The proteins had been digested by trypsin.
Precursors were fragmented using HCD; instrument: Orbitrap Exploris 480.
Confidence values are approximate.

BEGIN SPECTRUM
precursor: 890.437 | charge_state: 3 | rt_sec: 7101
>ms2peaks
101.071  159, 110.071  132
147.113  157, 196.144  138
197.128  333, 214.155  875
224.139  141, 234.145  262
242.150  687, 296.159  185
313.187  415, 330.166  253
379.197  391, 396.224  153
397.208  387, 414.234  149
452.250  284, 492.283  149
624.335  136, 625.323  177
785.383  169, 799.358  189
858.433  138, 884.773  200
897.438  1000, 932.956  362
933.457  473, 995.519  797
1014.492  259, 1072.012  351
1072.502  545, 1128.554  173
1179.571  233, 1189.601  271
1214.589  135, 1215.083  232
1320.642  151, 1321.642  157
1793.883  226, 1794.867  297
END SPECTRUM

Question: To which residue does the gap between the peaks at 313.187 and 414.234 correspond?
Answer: A gap of 101.047 fits threonine (T), residue mass 101.048.

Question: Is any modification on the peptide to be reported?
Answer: Modifications to report: none.

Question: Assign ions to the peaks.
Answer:
m/z 897.438: y16++
m/z 214.155: a2+
m/z 995.519: y9+
m/z 242.150: b2+
m/z 933.457: y17++ isotope
m/z 313.187: b3+
m/z 397.208: b4-NH3+
m/z 932.956: y17++
m/z 1072.012: y19++
m/z 452.250: y4+
m/z 1189.601: y11+
m/z 234.145: y2+
m/z 1014.492: y18++
m/z 330.166: internal TLD
m/z 1215.083: y22++ isotope
m/z 1793.883: y16+
m/z 884.773: parent-NH3+++
m/z 296.159: b3-NH3+
m/z 625.323: b6-NH3+
m/z 1128.554: y20++
m/z 785.383: y7+
m/z 101.071: a1+
m/z 1321.642: y12+ isotope
m/z 147.113: y1+
m/z 396.224: b4-H2O+
m/z 1320.642: y12+
m/z 414.234: b4+
m/z 224.139: b2-H2O+
m/z 858.433: b8-H2O+
m/z 624.335: b6-H2O+
m/z 1214.589: y22++
m/z 110.071: immonium H

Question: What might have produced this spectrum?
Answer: QLATLDYAPTFQMGHPIAFDFASK
Match confidence: secure
Next best: n/a

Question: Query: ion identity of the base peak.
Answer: m/z 897.438, ion y16++, the last 16 residues (PTFQMGHPIAFDFASK), charge 2+.